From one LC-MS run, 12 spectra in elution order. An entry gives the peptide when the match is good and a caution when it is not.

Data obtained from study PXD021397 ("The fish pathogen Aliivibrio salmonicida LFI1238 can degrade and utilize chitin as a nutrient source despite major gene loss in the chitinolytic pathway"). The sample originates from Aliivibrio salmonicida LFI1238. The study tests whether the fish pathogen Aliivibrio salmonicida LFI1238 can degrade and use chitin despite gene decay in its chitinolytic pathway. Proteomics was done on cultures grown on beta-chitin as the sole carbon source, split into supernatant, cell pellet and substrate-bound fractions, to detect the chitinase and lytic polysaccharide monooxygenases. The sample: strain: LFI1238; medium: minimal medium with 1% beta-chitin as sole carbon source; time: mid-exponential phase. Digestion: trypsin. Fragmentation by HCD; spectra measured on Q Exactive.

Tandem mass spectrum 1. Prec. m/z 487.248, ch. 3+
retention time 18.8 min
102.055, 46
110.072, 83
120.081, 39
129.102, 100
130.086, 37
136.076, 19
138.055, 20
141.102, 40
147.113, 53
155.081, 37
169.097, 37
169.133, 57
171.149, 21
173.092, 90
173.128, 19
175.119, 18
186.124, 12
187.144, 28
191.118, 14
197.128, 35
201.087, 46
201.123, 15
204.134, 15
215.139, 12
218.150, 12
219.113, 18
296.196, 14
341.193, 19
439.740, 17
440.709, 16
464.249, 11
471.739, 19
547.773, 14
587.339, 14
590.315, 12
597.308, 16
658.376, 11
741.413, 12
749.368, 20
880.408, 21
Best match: AEAFVHM(ox)APETLK - probable, 90%
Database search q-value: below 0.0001; From protein: Cyclic pyranopterin monophosphate synthase (moaC, B6EGI3); Protein positions: 30-42; Taxon: Aliivibrio salmonicida
Labelled peaks: 102.055 Imm-E, 110.072 Imm-H, 120.081 Imm-F, 129.102 y1-H2O, 130.086 y1-NH3, 147.113 y1, 173.092 a2, 201.087 b2, 439.740 y8-CH4SO++, 471.739 y8++, 587.339 y5, 658.376 y6, 741.413 y7-CH4SO

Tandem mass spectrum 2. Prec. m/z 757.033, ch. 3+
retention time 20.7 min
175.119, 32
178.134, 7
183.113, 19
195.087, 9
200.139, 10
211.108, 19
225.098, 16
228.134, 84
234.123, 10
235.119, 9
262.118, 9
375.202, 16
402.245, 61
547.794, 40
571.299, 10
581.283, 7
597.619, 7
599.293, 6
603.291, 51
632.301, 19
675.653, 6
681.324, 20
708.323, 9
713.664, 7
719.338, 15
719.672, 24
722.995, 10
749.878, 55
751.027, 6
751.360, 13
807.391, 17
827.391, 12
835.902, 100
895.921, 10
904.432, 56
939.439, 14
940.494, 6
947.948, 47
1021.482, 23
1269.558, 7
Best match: LNFSHGDFQEHGNRIDNLR - confident, 99%
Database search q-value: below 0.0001; From protein: Pyruvate kinase (pykF, B6EM22); Protein positions: 33-51; Taxon: Aliivibrio salmonicida
Labelled peaks: 175.119 y1, 195.087 internal HG, 200.139 a2, 211.108 b2-NH3, 225.098 internal SH, 228.134 b2, 234.123 internal NF-CO, 262.118 internal NF, 375.202 b3, 402.245 y3, 547.794 y9++, 571.299 a5, 581.283 b5-H2O, 599.293 b5, 632.301 y16+++, 681.324 y17+++, 719.338 y18+++, 719.672 y18+++ isotope, 749.878 y12++, 751.027 precursor-H2O+++, 751.360 precursor-NH3+++, 807.391 y13++, 827.391 y14-NH3++, 835.902 y14++, 895.921 y15-NH3++, 904.432 y15++, 939.439 y16-NH3++, 940.494 y8-NH3, 947.948 y16++, 1021.482 y17++

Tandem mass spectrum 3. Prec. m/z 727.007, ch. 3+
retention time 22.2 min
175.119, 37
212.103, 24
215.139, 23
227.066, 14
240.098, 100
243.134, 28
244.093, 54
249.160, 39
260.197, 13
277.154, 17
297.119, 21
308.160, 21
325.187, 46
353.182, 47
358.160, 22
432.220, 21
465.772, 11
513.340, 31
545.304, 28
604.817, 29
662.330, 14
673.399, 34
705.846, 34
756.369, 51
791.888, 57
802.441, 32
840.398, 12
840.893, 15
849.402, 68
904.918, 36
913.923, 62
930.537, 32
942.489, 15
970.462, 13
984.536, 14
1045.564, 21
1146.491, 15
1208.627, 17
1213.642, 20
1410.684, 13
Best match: (pyro)-QQIEDATSDYDKEKLQER - confident, 99%
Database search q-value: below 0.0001; From protein: Chaperonin GroEL (groL1, B6ENX0); Protein positions: 351-368; Taxon: Aliivibrio salmonicida
Labelled peaks: 175.119 y1, 212.103 a2, 215.139 internal IE-CO, 240.098 b2, 243.134 internal IE, 325.187 a3, 353.182 b3, 358.160 internal IED, 432.220 y3, 465.772 y7++, 545.304 y4, 604.817 y9++, 662.330 y10++, 673.399 y5, 705.846 y11++, 756.369 y12++, 791.888 y13++, 802.441 y6, 840.398 y14-H2O++, 840.893 y14-NH3++, 849.402 y14++, 904.918 y15-H2O++, 913.923 y15++, 930.537 y7, 970.462 y16++, 1045.564 y8, 1208.627 y9, 1410.684 y11
Likely co-fragmented peptide: KITQGDDLAPGVLK, 2+, precursor 727.91. Ions: 260.197 y2, 513.340 y5, 942.489 b9, 984.536 y10, 1213.642 y12

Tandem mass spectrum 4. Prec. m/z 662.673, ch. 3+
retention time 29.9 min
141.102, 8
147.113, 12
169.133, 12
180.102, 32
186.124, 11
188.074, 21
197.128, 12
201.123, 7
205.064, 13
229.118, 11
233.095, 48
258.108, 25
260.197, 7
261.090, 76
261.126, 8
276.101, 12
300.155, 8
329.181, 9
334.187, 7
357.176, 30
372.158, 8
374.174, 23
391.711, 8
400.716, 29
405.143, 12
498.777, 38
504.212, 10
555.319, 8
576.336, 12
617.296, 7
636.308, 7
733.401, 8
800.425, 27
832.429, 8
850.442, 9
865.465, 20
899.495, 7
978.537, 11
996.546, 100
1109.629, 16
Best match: MELM(ox)GAEVIPVHSGSATLK - confident, 99%
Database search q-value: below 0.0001; From protein: Tryptophan synthase beta chain (trpB, B6EJA3); Protein positions: 148-166; Taxon: Aliivibrio salmonicida
Labelled peaks: 147.113 y1, 169.133 internal PV-CO, 197.128 internal PV, 201.123 internal EV-CO, 205.064 internal M(ox)G, 229.118 internal EV, 233.095 a2, 258.108 internal GAE, 260.197 y2, 261.090 b2, 261.126 internal LM(ox), 276.101 internal M(ox)GA, 300.155 internal AEV, 334.187 internal PVH, 357.176 internal GAEV, 374.174 b3, 391.711 y8-H2O++, 400.716 y8++, 405.143 internal M(ox)GAE, 498.777 y10++, 555.319 y11++, 576.336 y6, 733.401 y15++, 800.425 y8, 899.495 y9, 978.537 y10-H2O, 996.546 y10, 1109.629 y11

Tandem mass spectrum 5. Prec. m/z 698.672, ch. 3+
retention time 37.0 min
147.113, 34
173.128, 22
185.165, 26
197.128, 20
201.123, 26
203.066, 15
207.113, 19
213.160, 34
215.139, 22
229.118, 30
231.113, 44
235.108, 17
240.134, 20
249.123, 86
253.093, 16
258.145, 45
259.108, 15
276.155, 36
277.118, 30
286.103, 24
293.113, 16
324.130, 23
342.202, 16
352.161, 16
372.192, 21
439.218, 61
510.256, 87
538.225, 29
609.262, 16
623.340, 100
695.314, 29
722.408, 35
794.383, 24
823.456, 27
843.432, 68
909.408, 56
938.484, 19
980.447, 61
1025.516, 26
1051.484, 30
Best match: EFLADHVDAASDTVIAYEK - confident, 99%
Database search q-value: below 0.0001; From protein: Outer membrane efflux protein (VSAL_II0019, B6EQ11); Protein positions: 353-371; Taxon: Aliivibrio salmonicida
Labelled peaks: 147.113 y1, 173.128 internal TV-CO, 185.165 internal VI-CO, 201.123 internal TV, 203.066 internal SD, 207.113 internal AY-CO, 213.160 internal VI, 235.108 internal AY, 249.123 a2, 253.093 internal DH, 258.145 y2-H2O, 259.108 b2-H2O, 276.155 y2, 277.118 b2, 293.113 internal YE, 324.130 internal ADH, 352.161 internal DHV, 372.192 b3-H2O, 439.218 y3, 510.256 y4, 623.340 y5, 695.314 b6-H2O, 722.408 y6, 794.383 b7-H2O, 823.456 y7, 909.408 b8-H2O, 938.484 y8, 980.447 b9-H2O, 1025.516 y9, 1051.484 b10-H2O

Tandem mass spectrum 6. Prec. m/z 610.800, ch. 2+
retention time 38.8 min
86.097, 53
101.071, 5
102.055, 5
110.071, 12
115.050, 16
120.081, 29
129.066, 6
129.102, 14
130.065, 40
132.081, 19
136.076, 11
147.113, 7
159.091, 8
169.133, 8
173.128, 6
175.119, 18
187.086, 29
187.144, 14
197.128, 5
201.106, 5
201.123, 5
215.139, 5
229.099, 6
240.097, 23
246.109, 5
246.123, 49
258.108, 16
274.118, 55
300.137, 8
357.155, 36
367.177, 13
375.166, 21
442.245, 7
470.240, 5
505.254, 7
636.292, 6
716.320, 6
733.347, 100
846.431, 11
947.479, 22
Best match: SWTLPMAMQR - confident, 99%
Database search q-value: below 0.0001; From protein: 3,4-dihydroxy-2-butanone 4-phosphate synthase (ribBA, B6EI98); Protein positions: 271-280; Taxon: Aliivibrio salmonicida
Labelled peaks: 86.097 Imm-L/I, 101.071 Imm-Q, 159.091 Imm-W, 175.119 y1, 187.144 internal TL-CO, 197.128 internal TL-H2O, 201.106 internal PM-CO, 215.139 internal TL, 229.099 internal PM, 246.123 a2, 274.118 b2, 300.137 internal PMA, 357.155 b3-H2O, 367.177 y6++, 375.166 b3, 470.240 b4-H2O, 505.254 y4, 636.292 y5, 716.320 y6-NH3, 733.347 y6, 846.431 y7, 947.479 y8

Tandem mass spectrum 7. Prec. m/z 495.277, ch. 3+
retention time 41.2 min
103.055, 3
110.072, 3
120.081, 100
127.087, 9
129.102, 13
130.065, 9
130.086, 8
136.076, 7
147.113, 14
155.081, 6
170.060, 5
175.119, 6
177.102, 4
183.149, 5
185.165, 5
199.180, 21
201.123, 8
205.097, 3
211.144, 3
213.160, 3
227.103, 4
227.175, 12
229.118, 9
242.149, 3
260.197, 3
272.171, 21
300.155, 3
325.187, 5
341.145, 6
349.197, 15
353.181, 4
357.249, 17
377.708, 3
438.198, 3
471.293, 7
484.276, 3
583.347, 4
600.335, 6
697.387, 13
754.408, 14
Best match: LLVEAGFGPENPLK - confident, 99%
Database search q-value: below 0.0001; From protein: Oligopeptide transport system permease protein B (oppA, B6EH49); Protein positions: 384-397; Taxon: Aliivibrio salmonicida
Labelled peaks: 120.081 Imm-F, 127.087 internal GP-CO, 129.102 y1-H2O, 130.086 y1-NH3, 147.113 y1, 155.081 internal GP, 177.102 internal GF-CO, 183.149 internal PL-CO, 185.165 internal LV-CO, 199.180 a2, 201.123 internal VE-CO, 205.097 internal GF, 211.144 internal PL, 213.160 internal LV, 227.103 internal PE, 227.175 b2, 229.118 internal VE, 260.197 y2, 300.155 internal VEA, 325.187 internal NPL, 341.145 internal PEN, 349.197 y6++, 357.249 y3, 377.708 y7++, 438.198 internal PENP, 471.293 y4, 583.347 b6, 600.335 y5, 697.387 y6, 754.408 y7

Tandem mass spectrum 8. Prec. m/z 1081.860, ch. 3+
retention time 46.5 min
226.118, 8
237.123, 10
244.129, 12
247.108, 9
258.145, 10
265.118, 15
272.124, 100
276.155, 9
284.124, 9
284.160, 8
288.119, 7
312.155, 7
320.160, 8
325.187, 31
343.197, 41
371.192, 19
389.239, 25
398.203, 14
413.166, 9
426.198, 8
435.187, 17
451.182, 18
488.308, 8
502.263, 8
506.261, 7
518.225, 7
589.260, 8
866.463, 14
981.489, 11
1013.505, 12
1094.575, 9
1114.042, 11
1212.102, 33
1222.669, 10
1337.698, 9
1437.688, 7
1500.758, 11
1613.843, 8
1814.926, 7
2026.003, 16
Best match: VDGVYTADPVSNPDAELYDKLDYNTVLEK - confident, 99%
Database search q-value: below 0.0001; From protein: Uridylate kinase (pyrH, B6EK55); Protein positions: 167-195; Taxon: Aliivibrio salmonicida
Labelled peaks: 237.123 internal YT-CO, 244.129 a3, 247.108 internal YT-H2O, 258.145 y2-H2O, 265.118 internal YT, 272.124 b3, 276.155 y2, 284.124 internal ADP, 284.160 internal PVS, 288.119 internal TAD, 312.155 internal DPV, 320.160 internal GVY, 343.197 y6-H2O++, 371.192 b4, 389.239 y3, 398.203 internal PVSN, 413.166 internal PDAE, 435.187 internal DGVY, 451.182 internal YTAD, 488.308 y4, 866.463 y7, 981.489 y8, 1013.505 y17++, 1094.575 y9, 1114.042 y19++, 1212.102 y21++, 1222.669 y10, 1337.698 y11, 1500.758 y12, 1613.843 y13, 2026.003 y17

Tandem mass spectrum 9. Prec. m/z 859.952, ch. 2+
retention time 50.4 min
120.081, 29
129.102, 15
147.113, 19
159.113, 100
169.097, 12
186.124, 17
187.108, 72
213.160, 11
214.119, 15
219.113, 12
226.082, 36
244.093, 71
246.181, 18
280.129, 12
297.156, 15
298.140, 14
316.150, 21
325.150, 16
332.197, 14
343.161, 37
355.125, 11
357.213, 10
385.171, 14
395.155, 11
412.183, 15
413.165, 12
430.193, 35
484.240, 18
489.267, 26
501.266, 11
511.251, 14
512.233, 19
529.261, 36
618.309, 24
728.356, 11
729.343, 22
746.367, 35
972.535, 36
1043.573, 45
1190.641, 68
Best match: SVENVFALIQENEVK - confident, 99%
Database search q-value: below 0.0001; From protein: Glutamine synthetase (glnA, B6EGQ9); Protein positions: 2-16; Taxon: Aliivibrio salmonicida
Labelled peaks: 120.081 Imm-F, 129.102 y1-H2O, 147.113 y1, 159.113 a2, 169.097 b2-H2O, 186.124 internal NV-CO, 187.108 b2, 214.119 internal NV, 219.113 internal FA, 226.082 internal EN-H2O, 244.093 internal EN, 246.181 y2, 298.140 b3-H2O, 316.150 b3, 325.150 internal VEN-H2O, 332.197 internal FAL, 343.161 internal VEN, 357.213 y3-H2O, 412.183 b4-H2O, 413.165 b4-NH3, 430.193 b4, 489.267 y4, 501.266 a5, 511.251 b5-H2O, 512.233 b5-NH3, 529.261 b5, 618.309 y5, 728.356 y6-H2O, 746.367 y6, 972.535 y8, 1043.573 y9, 1190.641 y10

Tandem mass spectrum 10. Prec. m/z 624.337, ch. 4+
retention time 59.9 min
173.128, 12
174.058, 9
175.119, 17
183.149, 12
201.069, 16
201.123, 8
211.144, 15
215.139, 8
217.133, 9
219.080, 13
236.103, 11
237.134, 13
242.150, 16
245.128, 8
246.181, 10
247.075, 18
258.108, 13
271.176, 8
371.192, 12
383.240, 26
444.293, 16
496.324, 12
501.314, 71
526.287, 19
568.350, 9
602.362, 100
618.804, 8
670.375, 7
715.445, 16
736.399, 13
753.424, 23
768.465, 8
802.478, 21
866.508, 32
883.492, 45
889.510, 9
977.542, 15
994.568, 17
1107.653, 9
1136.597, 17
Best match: MDSAEIKELLDAALQLQEIHVK - probable, 90%
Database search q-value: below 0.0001; From protein: BolA-like protein (VSAL_I0510, B6EMB4); Protein positions: 1-22; Taxon: Aliivibrio salmonicida
Labelled peaks: 219.080 a2, 246.181 y2, 247.075 b2, 258.108 internal DAA, 371.192 internal LQE, 383.240 y3, 496.324 y4, 736.399 y6-NH3, 753.424 y6, 866.508 y7, 977.542 y8-NH3, 994.568 y8, 1107.653 y9
Likely co-fragmented peptide: IPFPITVDPSSITGGVIR, 3+, precursor 623.69. Ions: 175.119 y1, 211.144 b2, 444.293 y4, 501.314 y5, 568.350 b5, 602.362 y6, 715.445 y7, 768.465 b7, 802.478 y8, 883.492 b8, 889.510 y9

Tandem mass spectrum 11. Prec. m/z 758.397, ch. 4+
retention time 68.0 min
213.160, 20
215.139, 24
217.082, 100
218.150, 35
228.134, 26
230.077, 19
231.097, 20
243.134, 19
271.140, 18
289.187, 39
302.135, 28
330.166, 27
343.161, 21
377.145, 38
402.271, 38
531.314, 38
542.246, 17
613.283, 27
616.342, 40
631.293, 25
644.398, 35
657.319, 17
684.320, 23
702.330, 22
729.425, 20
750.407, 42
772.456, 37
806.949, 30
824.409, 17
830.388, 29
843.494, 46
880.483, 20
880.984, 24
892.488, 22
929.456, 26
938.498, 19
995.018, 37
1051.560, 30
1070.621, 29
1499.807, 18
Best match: SELTEAAQVLNDFLADDKNLAQIELAAK - confident, 99%
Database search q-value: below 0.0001; From protein: Phosphoheptose isomerase (gmhA, B6EJU6); Protein positions: 9-36; Taxon: Aliivibrio salmonicida
Labelled peaks: 213.160 internal VL, 215.139 internal LT, 217.082 b2, 218.150 y2, 228.134 internal QV, 230.077 internal ND, 231.097 internal TE, 243.134 internal EL, 271.140 internal AAQ, 289.187 y3, 302.135 internal TEA, 330.166 b3, 343.161 internal LND, 377.145 internal NDF, 402.271 y4, 531.314 y5, 542.246 b5-H2O, 613.283 b6-H2O, 631.293 b6, 644.398 y6, 684.320 b7-H2O, 702.330 b7, 750.407 y14++, 772.456 y7, 806.949 y15++, 830.388 b8, 843.494 y8, 880.483 y16++, 880.984 y16++ isotope, 929.456 b9, 995.018 y18++, 1051.560 y19++, 1070.621 y10, 1499.807 y14

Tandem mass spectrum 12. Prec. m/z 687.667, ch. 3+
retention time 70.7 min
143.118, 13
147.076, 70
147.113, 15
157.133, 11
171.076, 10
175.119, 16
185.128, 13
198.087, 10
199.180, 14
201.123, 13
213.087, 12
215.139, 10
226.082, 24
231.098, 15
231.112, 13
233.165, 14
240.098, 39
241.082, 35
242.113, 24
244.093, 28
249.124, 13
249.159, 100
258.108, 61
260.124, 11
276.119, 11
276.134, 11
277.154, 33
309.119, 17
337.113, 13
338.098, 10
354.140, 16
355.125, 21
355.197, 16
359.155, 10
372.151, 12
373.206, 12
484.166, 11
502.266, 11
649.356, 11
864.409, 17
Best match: YLSTALFAGLFTEQENEQ - possible, 60%
Labelled peaks: 147.076 y1, 242.113 internal STA-H2O, 249.159 a2, 258.108 y2-H2O, 260.124 internal STA, 276.119 y2, 276.134 internal FAG, 277.154 b2, 359.155 internal TEQ, 372.151 y3-H2O, 373.206 internal LSTA, 649.356 b6